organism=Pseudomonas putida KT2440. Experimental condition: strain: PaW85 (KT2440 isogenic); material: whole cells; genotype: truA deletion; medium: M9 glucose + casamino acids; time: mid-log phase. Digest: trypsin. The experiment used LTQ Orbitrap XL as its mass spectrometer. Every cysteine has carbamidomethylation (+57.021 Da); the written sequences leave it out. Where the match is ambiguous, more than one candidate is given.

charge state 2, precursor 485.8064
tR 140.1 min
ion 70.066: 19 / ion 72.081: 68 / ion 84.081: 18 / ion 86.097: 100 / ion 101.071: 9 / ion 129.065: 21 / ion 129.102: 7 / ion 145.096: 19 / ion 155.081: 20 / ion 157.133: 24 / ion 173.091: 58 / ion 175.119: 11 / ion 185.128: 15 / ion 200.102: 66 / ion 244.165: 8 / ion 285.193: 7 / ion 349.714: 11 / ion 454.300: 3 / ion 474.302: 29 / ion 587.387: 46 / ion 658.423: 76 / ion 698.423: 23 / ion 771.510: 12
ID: GAALALSVIR (99%)
PTMs: none
Elemental formula: C43H79N13O12
Calculated monoisotopic mass: 969.5971 Da
Precursor mass error: +1.2 ppm
Protein's organism: Pseudomonas putida
Order not shown by the fragments: G1-A2, S7-I9
Annotation:
| m/z | ion |
|---|---|
| 86.097 | Imm-L/I |
| 658.423 | y6 |
| 72.081 | Imm-V |
| 200.102 | b3 |
| 587.387 | y5 |
| 474.302 | y4 |
| 157.133 | int(AL-CO) |
| 129.065 | b2 |
| 185.128 | int(AL) |
| 771.510 | y7 |
| 175.119 | y1 |
| 101.071 | a2 |
| 285.193 | y5-H2O^2+ |